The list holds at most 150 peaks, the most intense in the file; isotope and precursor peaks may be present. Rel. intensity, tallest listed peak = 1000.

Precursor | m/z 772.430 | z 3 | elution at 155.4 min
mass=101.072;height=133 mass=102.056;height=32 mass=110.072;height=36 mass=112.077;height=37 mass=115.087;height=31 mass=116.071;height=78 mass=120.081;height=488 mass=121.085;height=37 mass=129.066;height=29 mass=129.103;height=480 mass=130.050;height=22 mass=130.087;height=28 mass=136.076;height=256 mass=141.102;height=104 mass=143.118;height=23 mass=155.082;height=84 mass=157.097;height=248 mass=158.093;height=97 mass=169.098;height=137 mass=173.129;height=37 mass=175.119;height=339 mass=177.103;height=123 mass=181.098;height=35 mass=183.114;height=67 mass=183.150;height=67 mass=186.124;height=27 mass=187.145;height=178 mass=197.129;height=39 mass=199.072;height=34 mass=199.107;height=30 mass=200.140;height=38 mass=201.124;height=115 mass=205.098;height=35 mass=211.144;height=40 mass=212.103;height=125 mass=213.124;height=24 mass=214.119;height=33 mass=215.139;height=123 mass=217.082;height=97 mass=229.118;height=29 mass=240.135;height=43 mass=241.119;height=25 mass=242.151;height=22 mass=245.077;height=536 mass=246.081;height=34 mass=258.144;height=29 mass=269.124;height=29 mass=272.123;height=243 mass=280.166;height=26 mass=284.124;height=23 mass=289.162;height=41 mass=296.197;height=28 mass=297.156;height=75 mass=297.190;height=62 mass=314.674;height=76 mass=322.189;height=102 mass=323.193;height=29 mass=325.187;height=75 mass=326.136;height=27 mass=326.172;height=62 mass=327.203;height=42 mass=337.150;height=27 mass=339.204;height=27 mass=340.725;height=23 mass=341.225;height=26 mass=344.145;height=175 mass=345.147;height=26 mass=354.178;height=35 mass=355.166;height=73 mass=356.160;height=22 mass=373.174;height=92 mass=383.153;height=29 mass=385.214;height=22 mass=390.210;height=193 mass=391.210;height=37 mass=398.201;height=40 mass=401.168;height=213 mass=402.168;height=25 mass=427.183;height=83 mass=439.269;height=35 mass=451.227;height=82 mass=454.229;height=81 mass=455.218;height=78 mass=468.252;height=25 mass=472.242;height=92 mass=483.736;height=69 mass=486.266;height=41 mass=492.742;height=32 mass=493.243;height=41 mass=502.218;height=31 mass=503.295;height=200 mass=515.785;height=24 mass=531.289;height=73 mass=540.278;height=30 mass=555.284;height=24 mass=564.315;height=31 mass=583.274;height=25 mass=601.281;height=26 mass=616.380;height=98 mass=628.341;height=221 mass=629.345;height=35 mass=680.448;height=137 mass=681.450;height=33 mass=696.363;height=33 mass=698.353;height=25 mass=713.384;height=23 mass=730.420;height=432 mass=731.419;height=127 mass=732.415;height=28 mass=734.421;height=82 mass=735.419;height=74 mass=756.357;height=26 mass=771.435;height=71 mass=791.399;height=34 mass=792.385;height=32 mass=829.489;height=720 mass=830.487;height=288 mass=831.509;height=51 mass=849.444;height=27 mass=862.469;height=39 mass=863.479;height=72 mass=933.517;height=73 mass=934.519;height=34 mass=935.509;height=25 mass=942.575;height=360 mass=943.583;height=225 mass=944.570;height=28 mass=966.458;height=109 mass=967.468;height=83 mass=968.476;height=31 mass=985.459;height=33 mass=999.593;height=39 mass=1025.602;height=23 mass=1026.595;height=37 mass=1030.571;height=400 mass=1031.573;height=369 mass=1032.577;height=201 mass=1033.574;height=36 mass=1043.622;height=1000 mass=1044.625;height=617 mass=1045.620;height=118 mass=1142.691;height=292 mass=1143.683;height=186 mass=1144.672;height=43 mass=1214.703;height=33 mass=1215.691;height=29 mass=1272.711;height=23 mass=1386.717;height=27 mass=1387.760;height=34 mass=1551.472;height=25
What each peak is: y1 +R at 175.12, y2 +N at 289.16, y3 +T at 390.21, y4 +L at 503.30, y5 +I at 616.38, y6 +N at 730.42, y8 +IV at 942.58, y9 +T at 1043.62, y10 +V at 1142.69, y1-NH3 at 158.09, y4-NH3 at 486.27, y9-NH3 at 1026.60, b3-H2O at 284.12, a1 at 102.06, int. GVD at 272.12, int. VDE-H2O at 326.14, int. IVN at 327.20, int. VDE at 344.15, int. GVDE at 401.17, int. VDE M+1 at 345.15, y3 M+1 at 391.21, int. GVDE M+1 at 402.17, y6 M+1 at 731.42, y6 M+2 at 732.42, y8 M+1 at 943.58, y9 M+1 at 1044.63, y9 M+2 at 1045.62
Candidates, best first:
1) ETAIKTKGVDEVTIVNILTNR at M+1 - 90%
Protein: Annexin A2 (ANXA2, P07355) | Organism: Homo sapiens | Neutral mass: 2314.268 Da (M+1 peak) | Residues the ladder does not order: E1-E11, I14-V15

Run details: The material is from Homo sapiens. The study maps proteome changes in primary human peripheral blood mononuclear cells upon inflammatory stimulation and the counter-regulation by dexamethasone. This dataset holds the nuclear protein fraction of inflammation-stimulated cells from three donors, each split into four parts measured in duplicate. Sample conditions: material: peripheral blood mononuclear cells; treatment: inflammatory stimulation; extract: nuclear proteins; method: Q Exactive LC-MS/MS. Precursors were fragmented using HCD.